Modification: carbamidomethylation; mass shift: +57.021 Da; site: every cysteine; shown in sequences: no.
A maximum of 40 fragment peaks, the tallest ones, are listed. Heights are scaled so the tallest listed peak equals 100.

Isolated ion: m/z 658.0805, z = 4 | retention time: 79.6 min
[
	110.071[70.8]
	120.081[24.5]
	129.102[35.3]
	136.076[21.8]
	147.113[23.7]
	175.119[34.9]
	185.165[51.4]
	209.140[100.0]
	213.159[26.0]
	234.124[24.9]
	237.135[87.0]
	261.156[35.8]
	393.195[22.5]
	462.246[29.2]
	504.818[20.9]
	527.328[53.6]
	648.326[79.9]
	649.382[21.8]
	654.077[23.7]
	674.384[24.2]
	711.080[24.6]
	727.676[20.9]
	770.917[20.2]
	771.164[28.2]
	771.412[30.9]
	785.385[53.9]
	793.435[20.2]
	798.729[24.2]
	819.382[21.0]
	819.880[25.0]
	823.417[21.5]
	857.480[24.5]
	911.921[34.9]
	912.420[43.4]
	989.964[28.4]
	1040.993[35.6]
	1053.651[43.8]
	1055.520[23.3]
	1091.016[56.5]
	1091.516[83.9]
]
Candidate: HVIVTTGVGQHQMWAAQHWTWR
How sure: confident
Mods: none | Molecular formula: C120H173N37O29S | Theoretical neutral mass: 2628.2921 Da | Precursor error: +0.3 ppm | Backbone bonds with an ion: 11 of 21 | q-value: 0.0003 | Source protein: Acetolactate synthase catalytic subunit, mitochondrial (ILV2, P07342) | Precursor neutral mass: 2628.293 Da | Residues the ladder does not order: H1-V2, I3-V4, G7-V8, G9-Q10, H11-W14, A16-Q17, T20-W21
Assignments: a(2) = 209.140 | b(2) = 237.135 | y(18)++ isotope = 1091.516 | y(4) = 648.326 | Imm-H = 110.071 | y(18)++ = 1091.016 | y(5) = 785.385 | int(VI-CO) = 185.165 | y(14)++ isotope = 912.420 | y(14)++ = 911.921 | y(1) = 175.119 | y(3) = 462.246 | y(16)++ = 989.964 | int(VI) = 213.159 | y(12)++ isotope = 819.880 | y(8) = 1055.520 | y(5)++ = 393.195 | b(15)++ = 823.417 | y(12)++ = 819.382 | y(18)+++ = 727.676

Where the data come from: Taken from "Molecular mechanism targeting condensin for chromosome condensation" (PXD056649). Taxon: Saccharomyces cerevisiae. Experimental condition: material: recombinant full-length Sgo1 with condensin holo-complex; treatment: BS3 crosslinking; extract: gel band, GluC then trypsin digest. The sample was digested using trypsin. The peptides were measured on Orbitrap Fusion Lumos.